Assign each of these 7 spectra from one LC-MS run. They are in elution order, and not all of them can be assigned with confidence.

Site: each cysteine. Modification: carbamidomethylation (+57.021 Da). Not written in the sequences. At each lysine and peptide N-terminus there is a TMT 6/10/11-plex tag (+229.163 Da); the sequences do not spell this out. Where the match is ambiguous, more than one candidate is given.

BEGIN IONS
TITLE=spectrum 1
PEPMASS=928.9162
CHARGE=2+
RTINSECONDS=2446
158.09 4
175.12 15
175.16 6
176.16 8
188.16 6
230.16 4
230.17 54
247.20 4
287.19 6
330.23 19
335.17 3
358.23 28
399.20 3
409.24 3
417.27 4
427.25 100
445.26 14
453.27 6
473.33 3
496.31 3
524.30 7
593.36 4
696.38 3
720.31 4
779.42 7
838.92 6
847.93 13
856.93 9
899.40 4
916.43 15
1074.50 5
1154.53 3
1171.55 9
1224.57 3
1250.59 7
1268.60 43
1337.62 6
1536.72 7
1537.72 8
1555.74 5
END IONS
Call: QSPPGT[Phospho]PVSSCQM[Oxidation]R, 65% or QSPPGTPVS[Phospho]SCQM[Oxidation]R, 10% or QSPPGTPVSS[Phospho]CQM[Oxidation]R, 10%
Ions assigned (top candidate):
y1-NH3 158.09
y1 175.12
cleaved tag 230.17
a1 330.23
b1 358.23
a2 417.27
b2-H2O 427.25
b2 445.26
b3-H2O 524.30
b5 696.38
y6-CH4SO 720.31
b6-H3PO4 779.42
y8-CH4SO 916.43

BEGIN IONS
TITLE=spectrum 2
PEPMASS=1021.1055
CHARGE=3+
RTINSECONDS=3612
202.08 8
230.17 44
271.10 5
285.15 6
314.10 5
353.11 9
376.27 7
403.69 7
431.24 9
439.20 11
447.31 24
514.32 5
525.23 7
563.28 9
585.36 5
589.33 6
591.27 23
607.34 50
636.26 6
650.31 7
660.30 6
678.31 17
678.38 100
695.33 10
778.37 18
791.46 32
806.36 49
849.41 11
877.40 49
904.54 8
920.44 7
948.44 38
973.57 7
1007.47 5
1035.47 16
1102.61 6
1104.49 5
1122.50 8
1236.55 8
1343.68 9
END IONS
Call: none found

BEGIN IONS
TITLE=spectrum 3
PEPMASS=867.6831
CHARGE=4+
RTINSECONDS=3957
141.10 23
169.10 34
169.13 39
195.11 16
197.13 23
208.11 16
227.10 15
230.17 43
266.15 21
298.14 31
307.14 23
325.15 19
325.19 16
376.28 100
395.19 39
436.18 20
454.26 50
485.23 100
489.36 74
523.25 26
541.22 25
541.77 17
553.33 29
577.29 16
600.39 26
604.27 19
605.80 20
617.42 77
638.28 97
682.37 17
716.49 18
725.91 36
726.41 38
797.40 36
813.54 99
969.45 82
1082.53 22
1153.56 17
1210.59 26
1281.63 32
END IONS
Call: no confident match

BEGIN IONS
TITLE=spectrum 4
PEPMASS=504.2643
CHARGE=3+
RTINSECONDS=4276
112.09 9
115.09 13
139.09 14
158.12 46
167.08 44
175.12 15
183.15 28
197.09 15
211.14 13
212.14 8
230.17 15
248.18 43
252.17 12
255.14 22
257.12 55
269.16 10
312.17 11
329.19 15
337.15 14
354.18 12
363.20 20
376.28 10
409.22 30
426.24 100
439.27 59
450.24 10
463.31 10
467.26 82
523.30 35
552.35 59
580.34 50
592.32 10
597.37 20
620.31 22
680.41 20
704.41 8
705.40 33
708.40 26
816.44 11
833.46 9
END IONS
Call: MRMERQSTSR, 65%
Ions assigned:
immonium R-NH3 112.09
y1 175.12
cleaved tag 230.17
y3 363.20
y4 450.24
b5^2 467.26

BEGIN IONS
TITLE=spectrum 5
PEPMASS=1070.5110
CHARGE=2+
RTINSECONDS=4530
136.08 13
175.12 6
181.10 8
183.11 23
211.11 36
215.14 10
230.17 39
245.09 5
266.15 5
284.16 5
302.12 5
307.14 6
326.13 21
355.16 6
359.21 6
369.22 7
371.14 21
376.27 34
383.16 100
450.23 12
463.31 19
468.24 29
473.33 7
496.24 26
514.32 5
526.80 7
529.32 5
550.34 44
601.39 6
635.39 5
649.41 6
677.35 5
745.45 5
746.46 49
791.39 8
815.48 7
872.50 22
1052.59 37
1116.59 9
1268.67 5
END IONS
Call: unidentified

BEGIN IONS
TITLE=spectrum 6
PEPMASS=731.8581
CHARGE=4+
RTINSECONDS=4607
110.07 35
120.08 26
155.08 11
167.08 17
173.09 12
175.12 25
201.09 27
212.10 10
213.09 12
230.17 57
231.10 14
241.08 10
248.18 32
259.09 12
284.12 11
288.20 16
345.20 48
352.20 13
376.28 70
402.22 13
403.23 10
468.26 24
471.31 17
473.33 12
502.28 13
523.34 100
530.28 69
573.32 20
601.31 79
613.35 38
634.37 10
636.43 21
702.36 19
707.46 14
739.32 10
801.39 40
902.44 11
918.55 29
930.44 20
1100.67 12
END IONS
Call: no reliable match

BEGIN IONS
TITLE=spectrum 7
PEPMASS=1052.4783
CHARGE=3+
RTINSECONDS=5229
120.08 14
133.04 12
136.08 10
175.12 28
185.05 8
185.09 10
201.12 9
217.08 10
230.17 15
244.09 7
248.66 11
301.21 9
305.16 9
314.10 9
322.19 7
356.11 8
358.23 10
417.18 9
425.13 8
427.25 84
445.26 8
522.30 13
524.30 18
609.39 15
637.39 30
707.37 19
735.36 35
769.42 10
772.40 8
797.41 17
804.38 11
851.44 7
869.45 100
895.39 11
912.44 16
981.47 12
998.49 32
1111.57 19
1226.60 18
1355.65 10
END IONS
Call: unassigned

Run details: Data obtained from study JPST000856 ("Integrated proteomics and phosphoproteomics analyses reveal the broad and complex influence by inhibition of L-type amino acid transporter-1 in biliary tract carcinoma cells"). Species of origin: Homo sapiens. Protease: trypsin. MS/MS acquired on Q Exactive.